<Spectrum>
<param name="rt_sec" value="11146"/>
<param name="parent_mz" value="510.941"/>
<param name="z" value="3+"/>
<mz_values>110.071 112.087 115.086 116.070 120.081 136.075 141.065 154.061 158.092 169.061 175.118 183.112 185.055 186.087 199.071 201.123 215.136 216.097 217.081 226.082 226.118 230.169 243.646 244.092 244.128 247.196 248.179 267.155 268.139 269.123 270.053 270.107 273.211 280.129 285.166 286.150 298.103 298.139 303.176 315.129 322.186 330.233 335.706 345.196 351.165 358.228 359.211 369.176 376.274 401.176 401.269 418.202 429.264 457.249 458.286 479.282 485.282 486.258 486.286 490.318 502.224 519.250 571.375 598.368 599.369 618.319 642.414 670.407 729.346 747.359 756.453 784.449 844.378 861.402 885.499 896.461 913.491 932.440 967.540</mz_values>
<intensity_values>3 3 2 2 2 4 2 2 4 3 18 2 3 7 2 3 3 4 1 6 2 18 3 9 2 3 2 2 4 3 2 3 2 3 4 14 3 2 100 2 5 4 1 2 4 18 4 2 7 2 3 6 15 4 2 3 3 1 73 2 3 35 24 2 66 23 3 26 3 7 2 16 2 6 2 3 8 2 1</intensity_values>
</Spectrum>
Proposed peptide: [+229.1629]-QAGLANEVTDQR
ID confidence: confident, 99%
Matched intensity: 84% | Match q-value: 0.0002 | Measured neutral mass: 1529.801 Da | Order taken from the database: none
Matched peaks: {"y1": 175.118, "y2": 303.176, "y3": 418.202, "y4": 519.250, "y5": 618.319, "y6": 747.359, "y7": 861.402, "y8": 932.440, "b1": 358.228, "b2": 429.264, "b3": 486.286, "b4": 599.369, "b5": 670.407, "b6": 784.449, "b7": 913.491, "y1-NH3": 158.092, "y2-H2O": 285.166, "y2-NH3": 286.150, "y3-NH3": 401.176, "y4-NH3": 502.224, "y6-H2O": 729.346, "y7-NH3": 844.378, "b7-NH3": 896.461, "a1": 330.233, "a2": 401.269, "a3": 458.286, "a4": 571.375, "a5": 642.414, "a6": 756.453, "a7": 885.499, "internal VT-H2O": 183.112, "internal AN": 186.087, "internal TD-H2O": 199.071, "internal VT": 201.123, "internal NE-CO": 216.097, "internal TD": 217.081, "internal NE-H2O": 226.082, "internal NE": 244.092, "internal ANE": 315.129, "immonium R-NH3": 112.087, "tag ion": 230.169}

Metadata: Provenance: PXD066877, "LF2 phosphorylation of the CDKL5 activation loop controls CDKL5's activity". The sample material stems from Chlamydomonas reinhardtii. The sample: method: TMT 6-plex, Q Exactive Plus. Cleaved with trypsin. MS/MS fragmentation: HCD.